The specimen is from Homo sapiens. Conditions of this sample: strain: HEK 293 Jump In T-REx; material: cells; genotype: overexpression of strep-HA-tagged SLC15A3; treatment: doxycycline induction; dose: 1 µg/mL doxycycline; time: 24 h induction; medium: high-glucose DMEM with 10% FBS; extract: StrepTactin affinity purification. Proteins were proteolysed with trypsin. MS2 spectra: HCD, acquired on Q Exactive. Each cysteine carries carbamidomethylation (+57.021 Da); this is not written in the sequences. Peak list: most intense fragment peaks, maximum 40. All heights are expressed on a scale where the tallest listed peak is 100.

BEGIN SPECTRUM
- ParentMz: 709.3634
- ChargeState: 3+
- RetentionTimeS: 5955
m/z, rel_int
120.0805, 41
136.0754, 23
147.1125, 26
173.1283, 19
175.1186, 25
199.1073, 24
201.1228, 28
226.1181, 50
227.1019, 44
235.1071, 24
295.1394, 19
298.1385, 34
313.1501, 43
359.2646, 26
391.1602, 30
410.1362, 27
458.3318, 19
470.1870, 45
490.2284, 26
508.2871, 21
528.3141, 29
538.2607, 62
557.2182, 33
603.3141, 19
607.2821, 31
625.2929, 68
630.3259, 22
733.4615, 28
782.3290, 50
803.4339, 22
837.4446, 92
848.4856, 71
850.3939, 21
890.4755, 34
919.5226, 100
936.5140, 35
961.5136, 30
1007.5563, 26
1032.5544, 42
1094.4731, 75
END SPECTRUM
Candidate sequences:
- SPQPGASPQEDIAN(+0.98)FQVLVK [probable, 95%]
Elemental formula: C94H148N24O32
Calculated monoisotopic mass: 2125.0691 Da
Explained intensity: 53%
Backbone bonds with an ion: 10 of 19
From protein: Solute carrier family 15 member 3 (SLC15A3, Q8IY34)
Precursor neutral mass: 2125.068 Da
Peak identities:
  919.52 y8
  1094.47 b11
  848.49 y7
  625.29 b7
  538.26 b6
  226.12 int(PQ)
  470.19 int(PQED)
  313.15 b3
  120.08 F immonium
  607.28 b7-H2O
  391.16 int(N(+0.98)FQ)
  733.46 y6
  147.11 y1
  490.23 int(N(+0.98)FQV)
  359.26 y3
  630.33 y11-NH3^2
  458.33 y4
  295.14 b3-H2O